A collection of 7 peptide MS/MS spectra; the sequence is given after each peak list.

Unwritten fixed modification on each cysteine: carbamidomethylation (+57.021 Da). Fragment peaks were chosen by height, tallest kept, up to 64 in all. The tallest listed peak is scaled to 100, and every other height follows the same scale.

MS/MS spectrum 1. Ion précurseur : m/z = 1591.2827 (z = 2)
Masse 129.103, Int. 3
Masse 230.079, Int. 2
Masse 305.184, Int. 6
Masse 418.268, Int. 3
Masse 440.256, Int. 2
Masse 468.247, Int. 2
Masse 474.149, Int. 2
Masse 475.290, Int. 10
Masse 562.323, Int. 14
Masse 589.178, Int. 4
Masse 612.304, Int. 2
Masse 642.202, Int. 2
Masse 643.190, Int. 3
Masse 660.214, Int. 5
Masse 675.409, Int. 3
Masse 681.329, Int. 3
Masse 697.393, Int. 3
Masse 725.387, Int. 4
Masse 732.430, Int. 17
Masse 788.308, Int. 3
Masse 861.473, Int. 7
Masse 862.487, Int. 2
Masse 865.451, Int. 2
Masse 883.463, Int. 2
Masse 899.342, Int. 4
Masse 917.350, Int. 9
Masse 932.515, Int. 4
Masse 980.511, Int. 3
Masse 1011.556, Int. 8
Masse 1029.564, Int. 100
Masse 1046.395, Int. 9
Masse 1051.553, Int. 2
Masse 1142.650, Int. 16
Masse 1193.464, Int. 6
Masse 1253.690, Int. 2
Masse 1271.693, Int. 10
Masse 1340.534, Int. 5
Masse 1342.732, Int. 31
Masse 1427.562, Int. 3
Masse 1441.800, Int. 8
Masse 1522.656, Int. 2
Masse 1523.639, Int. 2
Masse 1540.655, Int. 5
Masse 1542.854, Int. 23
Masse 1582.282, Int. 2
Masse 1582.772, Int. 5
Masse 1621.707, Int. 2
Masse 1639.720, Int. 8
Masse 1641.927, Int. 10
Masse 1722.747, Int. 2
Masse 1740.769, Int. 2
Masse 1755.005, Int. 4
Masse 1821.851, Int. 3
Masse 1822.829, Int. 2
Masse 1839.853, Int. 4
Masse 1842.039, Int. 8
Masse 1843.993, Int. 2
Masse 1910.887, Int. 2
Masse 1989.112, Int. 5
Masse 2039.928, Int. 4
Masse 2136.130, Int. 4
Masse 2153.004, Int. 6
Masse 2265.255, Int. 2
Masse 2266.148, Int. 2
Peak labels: 305.184 [y3 +GTK], 418.268 [y4 +L], 475.290 [y5 +G], 562.323 [y6 +S], 675.409 [y7 +L], 732.430 [y8 +G], 861.473 [y9 +E], 932.515 [y10 +A], 1029.564 [y11 +P], 1142.650 [y12 +I], 1271.693 [y13 +E], 1342.732 [y14 +A], 1441.800 [y15 +V], 1542.854 [y16 +T], 1641.927 [y17 +V], 1755.005 [y18 +L], 1842.039 [y19 +S], 1989.112 [y20 +F], 230.079 [b2 +ND], 474.149 [b4 +DE], 589.178 [b5 +D], 660.214 [b6 +A], 788.308 [b7 +K], 917.350 [b8 +E], 1046.395 [b9 +E], 1193.464 [b10 +F], 1340.534 [b11 +F], 1427.562 [b12 +S], 1540.655 [b13 +L], 1639.720 [b14 +V], 1740.769 [b15 +T], 1839.853 [b16 +V], 1910.887 [b17 +A], 2039.928 [b18 +E], 2153.004 [b19 +I], 129.103 [y1-H2O], 1011.556 [y11-H2O], 1253.690 [y13-H2O], 642.202 [b6-H2O], 643.190 [b6-NH3], 899.342 [b8-H2O], 1522.656 [b13-H2O], 1523.639 [b13-NH3], 1621.707 [b14-H2O], 1722.747 [b15-H2O], 1821.851 [b16-H2O], 1822.829 [b16-NH3], 1582.282 [precursor-H2O²⁺], 1582.772 [precursor-NH3²⁺], 468.247 [internal PAEGL]
ID: NDDEDAKEEFFSLVTVAEIPAEGLSGLGTK
Match probability: 0.99
Mods: none
Precursor error: +5.0 ppm
Backbone bonds with an ion: 25 of 29

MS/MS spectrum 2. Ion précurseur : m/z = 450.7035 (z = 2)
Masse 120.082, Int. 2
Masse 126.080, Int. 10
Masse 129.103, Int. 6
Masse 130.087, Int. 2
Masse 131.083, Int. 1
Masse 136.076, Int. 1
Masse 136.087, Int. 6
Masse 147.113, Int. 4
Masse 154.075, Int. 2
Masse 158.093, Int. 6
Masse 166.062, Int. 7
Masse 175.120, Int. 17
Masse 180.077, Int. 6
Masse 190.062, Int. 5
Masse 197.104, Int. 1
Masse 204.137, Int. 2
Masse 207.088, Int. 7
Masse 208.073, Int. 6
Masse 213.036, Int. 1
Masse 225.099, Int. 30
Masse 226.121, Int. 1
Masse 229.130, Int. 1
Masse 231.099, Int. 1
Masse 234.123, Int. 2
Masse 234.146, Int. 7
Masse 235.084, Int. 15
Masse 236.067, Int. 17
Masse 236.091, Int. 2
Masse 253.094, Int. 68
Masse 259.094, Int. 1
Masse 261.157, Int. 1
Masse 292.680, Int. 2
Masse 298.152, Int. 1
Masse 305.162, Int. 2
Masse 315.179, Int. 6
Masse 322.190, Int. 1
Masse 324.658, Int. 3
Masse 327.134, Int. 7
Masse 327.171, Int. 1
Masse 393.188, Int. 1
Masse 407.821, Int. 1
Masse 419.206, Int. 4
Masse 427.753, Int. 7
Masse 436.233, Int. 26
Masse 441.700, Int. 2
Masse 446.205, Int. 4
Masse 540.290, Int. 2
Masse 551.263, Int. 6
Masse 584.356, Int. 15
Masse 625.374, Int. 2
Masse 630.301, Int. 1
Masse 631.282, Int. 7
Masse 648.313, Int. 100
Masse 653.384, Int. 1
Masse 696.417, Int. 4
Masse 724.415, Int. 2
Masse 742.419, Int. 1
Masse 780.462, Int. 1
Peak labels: 175.120 [y1 +R], 322.190 [y2 +F], 436.233 [y3 +N], 551.263 [y4 +D], 648.313 [y5 +P], 324.658 [y5²⁺], 393.188 [y6²⁺ +H], 253.094 [b2 +DH], 158.093 [y1-NH3], 305.162 [y2-NH3], 419.206 [y3-NH3], 630.301 [y5-H2O], 631.282 [y5-NH3], 235.084 [b2-H2O], 225.099 [a2], 441.700 [precursor-H2O²⁺], 327.134 [internal PDN], 120.082 [immonium F]
ID: DHPDNFR
Match probability: 0.99
Mods: none
Precursor error: +4.3 ppm
Backbone bonds with an ion: 6 of 6

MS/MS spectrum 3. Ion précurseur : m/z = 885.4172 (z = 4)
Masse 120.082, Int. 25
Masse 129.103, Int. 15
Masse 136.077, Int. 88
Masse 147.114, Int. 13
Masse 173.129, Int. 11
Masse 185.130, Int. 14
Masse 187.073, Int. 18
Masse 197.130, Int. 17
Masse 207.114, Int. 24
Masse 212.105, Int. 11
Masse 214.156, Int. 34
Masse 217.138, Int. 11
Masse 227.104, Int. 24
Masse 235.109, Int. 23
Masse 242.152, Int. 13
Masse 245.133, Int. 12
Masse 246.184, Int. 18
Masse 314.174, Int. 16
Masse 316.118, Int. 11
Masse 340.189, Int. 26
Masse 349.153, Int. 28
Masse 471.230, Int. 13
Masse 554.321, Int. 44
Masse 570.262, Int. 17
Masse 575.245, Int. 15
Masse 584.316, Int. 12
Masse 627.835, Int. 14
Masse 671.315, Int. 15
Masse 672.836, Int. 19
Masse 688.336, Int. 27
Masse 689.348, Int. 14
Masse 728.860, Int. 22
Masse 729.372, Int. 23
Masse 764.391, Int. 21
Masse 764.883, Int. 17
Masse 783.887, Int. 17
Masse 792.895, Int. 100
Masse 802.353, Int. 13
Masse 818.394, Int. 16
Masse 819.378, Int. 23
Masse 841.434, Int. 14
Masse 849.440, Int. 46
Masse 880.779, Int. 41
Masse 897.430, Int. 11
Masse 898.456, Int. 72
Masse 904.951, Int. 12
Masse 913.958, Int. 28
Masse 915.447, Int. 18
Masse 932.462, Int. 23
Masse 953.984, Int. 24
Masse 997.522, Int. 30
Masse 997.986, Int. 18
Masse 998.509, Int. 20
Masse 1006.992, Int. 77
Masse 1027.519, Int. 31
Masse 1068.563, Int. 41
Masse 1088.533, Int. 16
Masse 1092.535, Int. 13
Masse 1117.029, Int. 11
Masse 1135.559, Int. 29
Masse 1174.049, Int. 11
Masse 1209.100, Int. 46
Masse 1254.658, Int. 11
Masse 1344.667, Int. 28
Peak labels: 147.114 [y1 +K], 554.321 [y4 +HNR], 841.434 [y7 +TAD], 898.456 [y8 +G], 997.522 [y9 +V], 1068.563 [y10 +A], 584.316 [y11²⁺ +V], 1254.658 [y12 +S], 627.835 [y12²⁺], 728.860 [y14²⁺ +SD], 764.391 [y15²⁺ +A], 792.895 [y16²⁺ +G], 849.440 [y17²⁺ +L], 913.958 [y18²⁺ +E], 1006.992 [y20²⁺ +GE], 1088.533 [y21²⁺ +Y], 1117.029 [y22²⁺ +G], 1174.049 [y23²⁺ +N], 235.109 [b2 +YA], 349.153 [b3 +N], 575.245 [b5 +PE], 688.336 [b6 +I], 819.378 [b7 +M], 932.462 [b8 +I], 129.103 [y1-H2O], 783.887 [y16-H2O²⁺], 904.951 [y18-H2O²⁺], 997.986 [y20-H2O²⁺], 671.315 [b6-NH3], 802.353 [b7-NH3], 207.114 [a2], 187.073 [internal GE], 212.105 [internal NP], 217.138 [internal IM-CO], 227.104 [internal PE], 242.152 [internal LGA], 245.133 [internal IM], 316.118 [internal GEE], 340.189 [internal PEI], 471.230 [internal PEIM], 136.077 [immonium Y]
ID: YANPEIMIMENGYGEELGASDSVAVGTADHNRK
Match probability: 0.99
Mods: none
Precursor error: +7.2 ppm
Backbone bonds with an ion: 23 of 32

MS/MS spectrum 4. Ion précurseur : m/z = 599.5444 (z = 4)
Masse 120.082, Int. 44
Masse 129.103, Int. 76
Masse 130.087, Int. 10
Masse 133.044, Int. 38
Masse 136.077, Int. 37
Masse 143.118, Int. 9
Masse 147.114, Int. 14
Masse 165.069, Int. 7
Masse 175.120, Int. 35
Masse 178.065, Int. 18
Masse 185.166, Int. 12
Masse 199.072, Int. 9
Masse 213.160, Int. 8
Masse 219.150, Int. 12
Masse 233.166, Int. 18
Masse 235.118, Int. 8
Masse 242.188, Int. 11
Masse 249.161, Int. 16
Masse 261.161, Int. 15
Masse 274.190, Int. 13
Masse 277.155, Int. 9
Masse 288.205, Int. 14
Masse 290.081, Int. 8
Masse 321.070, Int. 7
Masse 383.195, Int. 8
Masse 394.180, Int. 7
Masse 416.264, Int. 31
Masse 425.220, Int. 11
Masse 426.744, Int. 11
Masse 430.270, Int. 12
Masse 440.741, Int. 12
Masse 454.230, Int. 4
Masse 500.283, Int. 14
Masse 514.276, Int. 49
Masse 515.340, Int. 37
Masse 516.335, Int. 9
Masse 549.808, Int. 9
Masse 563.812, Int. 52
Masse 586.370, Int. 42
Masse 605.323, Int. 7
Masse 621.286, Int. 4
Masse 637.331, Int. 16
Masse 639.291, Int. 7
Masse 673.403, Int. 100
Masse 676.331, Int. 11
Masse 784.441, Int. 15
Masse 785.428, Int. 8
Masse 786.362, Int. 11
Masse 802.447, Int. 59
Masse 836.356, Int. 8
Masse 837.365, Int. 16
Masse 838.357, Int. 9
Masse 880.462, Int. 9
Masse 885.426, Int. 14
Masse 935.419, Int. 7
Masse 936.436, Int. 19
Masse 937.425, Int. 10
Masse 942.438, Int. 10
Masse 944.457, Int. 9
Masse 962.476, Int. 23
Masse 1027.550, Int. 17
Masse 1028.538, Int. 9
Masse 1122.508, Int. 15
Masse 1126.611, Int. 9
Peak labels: 175.120 [y1 +R], 288.205 [y2 +L], 416.264 [y3 +Q], 586.370 [y5 +AV], 673.403 [y6 +S], 802.447 [y7 +E], 962.476 [y8 +C], 1122.508 [y9 +C], 242.188 [b2 +LK], 440.741 [b8²⁺], 1027.550 [b9 +F], 514.276 [b9²⁺], 1126.611 [b10 +V], 563.812 [b10²⁺], 637.331 [b11²⁺ +M(ox)], 425.220 [b11³⁺], 784.441 [y7-H2O], 235.118 [internal PH], 290.081 [internal CE], 321.070 [internal CC], 394.180 [internal FVM(ox)], 639.291 [internal PHAM(ox)SV], 120.082 [immonium F], 133.044 [immonium C(cam)]
ID: LKPHAM(ox)SVFVM(ox)CCESAVQLR
Match probability: 0.99
Mods: oxidation on M6 and oxidation on M11
Precursor error: +7.0 ppm
Backbone bonds with an ion: 12 of 19
Organism: Arabidopsis thaliana

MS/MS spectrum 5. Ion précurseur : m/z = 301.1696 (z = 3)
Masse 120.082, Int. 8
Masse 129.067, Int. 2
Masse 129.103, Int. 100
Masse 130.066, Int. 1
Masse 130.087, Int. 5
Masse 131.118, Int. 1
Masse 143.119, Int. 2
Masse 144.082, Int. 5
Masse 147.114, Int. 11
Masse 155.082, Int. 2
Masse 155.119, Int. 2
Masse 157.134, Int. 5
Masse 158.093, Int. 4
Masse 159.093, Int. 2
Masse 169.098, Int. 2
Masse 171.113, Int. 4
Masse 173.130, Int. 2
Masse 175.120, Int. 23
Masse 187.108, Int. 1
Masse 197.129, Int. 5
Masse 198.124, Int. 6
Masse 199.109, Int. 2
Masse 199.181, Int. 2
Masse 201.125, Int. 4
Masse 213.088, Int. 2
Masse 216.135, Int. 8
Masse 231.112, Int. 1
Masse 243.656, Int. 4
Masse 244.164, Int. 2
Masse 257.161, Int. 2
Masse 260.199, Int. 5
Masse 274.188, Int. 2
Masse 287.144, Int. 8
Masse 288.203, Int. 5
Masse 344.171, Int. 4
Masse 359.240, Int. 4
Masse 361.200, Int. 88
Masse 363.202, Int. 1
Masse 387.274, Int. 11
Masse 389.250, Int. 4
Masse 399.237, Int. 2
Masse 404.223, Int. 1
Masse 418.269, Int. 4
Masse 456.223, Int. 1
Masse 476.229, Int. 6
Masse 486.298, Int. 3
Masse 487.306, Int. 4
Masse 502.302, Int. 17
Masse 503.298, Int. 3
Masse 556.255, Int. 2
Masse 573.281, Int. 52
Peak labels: 175.120 [y1 +R], 361.200 [y2 +W], 476.229 [y3 +D], 573.281 [y4 +P], 287.144 [y4²⁺], 201.125 [b2 +IS], 158.093 [y1-NH3], 344.171 [y2-NH3], 556.255 [y4-NH3], 173.130 [a2], 198.124 [internal SK-H2O], 213.088 [internal PD], 216.135 [internal SK], 159.093 [immonium W]
ID: ISKPDWR
Match probability: 0.99
Mods: none
Precursor error: +5.8 ppm
Backbone bonds with an ion: 5 of 6
Organism: Arabidopsis thaliana

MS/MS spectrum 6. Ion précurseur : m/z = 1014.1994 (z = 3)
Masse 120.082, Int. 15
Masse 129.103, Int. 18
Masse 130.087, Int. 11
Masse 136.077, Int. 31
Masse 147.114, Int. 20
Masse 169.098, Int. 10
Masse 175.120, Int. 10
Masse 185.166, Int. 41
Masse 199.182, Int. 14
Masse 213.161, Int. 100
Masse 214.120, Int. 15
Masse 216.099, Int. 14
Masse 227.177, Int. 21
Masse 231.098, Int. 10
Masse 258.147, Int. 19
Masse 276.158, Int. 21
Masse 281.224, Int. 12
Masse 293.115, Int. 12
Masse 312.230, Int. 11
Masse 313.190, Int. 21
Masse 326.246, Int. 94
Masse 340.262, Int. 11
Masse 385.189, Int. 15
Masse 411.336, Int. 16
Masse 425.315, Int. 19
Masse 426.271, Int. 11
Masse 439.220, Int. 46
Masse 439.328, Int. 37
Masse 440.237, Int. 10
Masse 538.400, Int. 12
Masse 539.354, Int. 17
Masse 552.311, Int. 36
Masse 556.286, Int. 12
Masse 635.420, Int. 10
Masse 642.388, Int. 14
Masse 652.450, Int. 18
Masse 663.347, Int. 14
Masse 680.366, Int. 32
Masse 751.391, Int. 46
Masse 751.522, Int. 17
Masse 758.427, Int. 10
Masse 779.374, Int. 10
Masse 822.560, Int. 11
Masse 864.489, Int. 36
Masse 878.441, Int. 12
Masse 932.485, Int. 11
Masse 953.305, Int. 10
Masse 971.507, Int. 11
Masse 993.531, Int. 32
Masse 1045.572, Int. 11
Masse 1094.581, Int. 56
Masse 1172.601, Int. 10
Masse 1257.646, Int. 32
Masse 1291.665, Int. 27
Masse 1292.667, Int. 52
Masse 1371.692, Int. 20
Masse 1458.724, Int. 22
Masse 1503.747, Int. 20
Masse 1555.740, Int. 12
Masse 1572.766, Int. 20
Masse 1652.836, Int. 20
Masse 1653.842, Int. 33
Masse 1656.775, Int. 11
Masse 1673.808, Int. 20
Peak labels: 147.114 [y1 +K], 276.158 [y2 +E], 439.220 [y3 +Y], 552.311 [y4 +L], 680.366 [y5 +Q], 864.489 [y7 +LA], 993.531 [y8 +E], 1094.581 [y9 +T], 1257.646 [y10 +Y], 1371.692 [y11 +N], 1458.724 [y12 +S], 1572.766 [y13 +N], 1673.808 [y14 +T], 213.161 [b2 +VL], 326.246 [b3 +L], 439.328 [b4 +I], 538.400 [b5 +V], 652.450 [b6 +N], 751.522 [b7 +V], 822.560 [b8 +A], 129.103 [y1-H2O], 130.087 [y1-NH3], 258.147 [y2-H2O], 663.347 [y5-NH3], 1555.740 [y13-NH3], 1656.775 [y14-NH3], 635.420 [b6-NH3], 185.166 [a2], 411.336 [a4], 199.182 [internal LL-CO], 214.120 [internal VN], 216.099 [internal SQ], 227.177 [internal LL], 231.098 [internal TE], 293.115 [internal YE], 313.190 [internal VNV], 340.262 [internal LLI], 426.271 [internal IVNV], 136.077 [immonium Y]
ID: VLLIVNVASQCGLTNSNYTELAQLYEK
Match probability: 0.99
Mods: only the fixed ones
Precursor error: +5.8 ppm
Backbone bonds with an ion: 20 of 26

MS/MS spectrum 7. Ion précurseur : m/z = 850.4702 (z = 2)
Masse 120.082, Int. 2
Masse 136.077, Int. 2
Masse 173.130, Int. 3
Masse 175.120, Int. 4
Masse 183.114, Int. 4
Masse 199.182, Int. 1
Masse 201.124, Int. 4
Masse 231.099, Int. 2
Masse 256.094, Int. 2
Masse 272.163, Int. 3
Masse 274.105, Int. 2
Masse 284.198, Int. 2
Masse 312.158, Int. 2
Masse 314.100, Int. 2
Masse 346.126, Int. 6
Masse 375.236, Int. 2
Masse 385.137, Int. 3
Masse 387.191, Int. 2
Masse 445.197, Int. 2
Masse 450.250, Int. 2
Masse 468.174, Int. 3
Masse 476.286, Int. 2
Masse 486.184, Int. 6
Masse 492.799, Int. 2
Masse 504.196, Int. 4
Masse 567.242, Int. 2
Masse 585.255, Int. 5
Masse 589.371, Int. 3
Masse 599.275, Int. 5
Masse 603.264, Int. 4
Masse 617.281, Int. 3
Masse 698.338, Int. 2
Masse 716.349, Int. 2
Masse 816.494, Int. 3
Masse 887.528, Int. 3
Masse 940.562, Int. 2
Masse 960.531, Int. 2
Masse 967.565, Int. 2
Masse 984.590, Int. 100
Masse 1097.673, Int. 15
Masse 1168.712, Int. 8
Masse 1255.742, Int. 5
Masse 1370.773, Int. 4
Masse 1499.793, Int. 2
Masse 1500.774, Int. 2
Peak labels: 175.120 [y1 +R], 375.236 [y3 +TV], 476.286 [y4 +T], 589.371 [y5 +L], 816.494 [y7 +NL], 887.528 [y8 +A], 984.590 [y9 +P], 492.799 [y9²⁺], 1097.673 [y10 +L], 1168.712 [y11 +A], 1255.742 [y12 +S], 1370.773 [y13 +D], 201.124 [b2 +VT], 445.197 [b4 +ED], 603.264 [b6 +SA], 716.349 [b7 +L], 967.565 [y9-NH3], 183.114 [b2-H2O], 312.158 [b3-H2O], 585.255 [b6-H2O], 698.338 [b7-H2O], 173.130 [a2], 231.099 [internal TE], 256.094 [internal DSA-H2O], 272.163 [internal SAL], 274.105 [internal DSA], 346.126 [internal TED], 387.191 [internal DSAL]
ID: VTEDSALPANLLTTVR
Match probability: 0.99
Mods: none
Precursor error: +6.3 ppm
Backbone bonds with an ion: 12 of 15

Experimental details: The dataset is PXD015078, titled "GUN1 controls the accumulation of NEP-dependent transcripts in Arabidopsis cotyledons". Sample species: Arabidopsis thaliana. Soluble protein extracts from 6-day-old seedlings grown on plates with or without the plastid translation inhibitor lincomycin were analysed by DDA proteomics to find chloroplast transit peptide fragments. Wild type and gun1 mutants were compared; the runs here are wild type (Col-0) only. Digestion: trypsin. Spectrometer: Q Exactive.